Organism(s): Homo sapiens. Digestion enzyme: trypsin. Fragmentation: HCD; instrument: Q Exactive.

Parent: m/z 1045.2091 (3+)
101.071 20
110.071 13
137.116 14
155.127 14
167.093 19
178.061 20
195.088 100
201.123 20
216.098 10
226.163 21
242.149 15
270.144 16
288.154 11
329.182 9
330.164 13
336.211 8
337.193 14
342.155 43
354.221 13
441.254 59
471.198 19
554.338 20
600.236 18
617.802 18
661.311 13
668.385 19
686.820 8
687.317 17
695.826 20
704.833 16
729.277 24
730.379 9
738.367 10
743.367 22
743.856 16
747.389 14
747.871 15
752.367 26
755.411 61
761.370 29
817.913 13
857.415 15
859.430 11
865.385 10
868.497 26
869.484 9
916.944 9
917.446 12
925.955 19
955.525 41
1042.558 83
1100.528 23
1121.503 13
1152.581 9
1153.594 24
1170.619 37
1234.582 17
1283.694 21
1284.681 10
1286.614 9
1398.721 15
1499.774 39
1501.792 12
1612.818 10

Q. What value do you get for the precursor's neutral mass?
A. The expression (m/z − 1.00728) × 3 evaluates to 3132.605 Da.

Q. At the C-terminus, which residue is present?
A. Lysine, symbol K.

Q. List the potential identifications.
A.
#1 GHFEEEK(+8.01)QQLSSLITDLQSSISNLSQAK(+8.01) (very strong, 99%)

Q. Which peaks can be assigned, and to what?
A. 101.071 [imm. Q]; 110.071 [imm. H]; 137.116 [y1-H2O]; 155.127 [y1]; 167.093 [a2]; 195.088 [b2]; 201.123 [int LS]; 216.098 [int QS]; 226.163 [y2]; 242.149 [int QL]; 270.144 [int LSS-H2O]; 288.154 [int LSS]; 329.182 [int QLS]; 330.164 [int ITD]; 336.211 [y3-H2O]; 337.193 [y3-NH3]; 342.155 [b3]; 354.221 [y3]; 441.254 [y4]; 471.198 [b4]; 554.338 [y5]; 600.236 [b5]; 617.802 [b10 2+]; 661.311 [b11 2+]; 668.385 [y6]; 695.826 [b12-H2O 2+]; 704.833 [b12 2+]; 729.277 [b6]; 752.367 [b13-H2O 2+]; 755.411 [y7]; 761.370 [b13 2+]; 817.913 [b14 2+]; 859.430 [b15-H2O 2+]; 865.385 [b7]; 868.497 [y8]; 916.944 [b16-H2O 2+]; 917.446 [b16-NH3 2+]; 925.955 [b16 2+]; 955.525 [y9]; 1042.558 [y10]; 1121.503 [b9]; 1153.594 [y11-NH3]; 1170.619 [y11]; 1234.582 [b10]; 1283.694 [y12]; 1398.721 [y13]; 1499.774 [y14]

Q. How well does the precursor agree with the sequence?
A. Error in ppm: +4.6 (calculated m/z 1045.2043).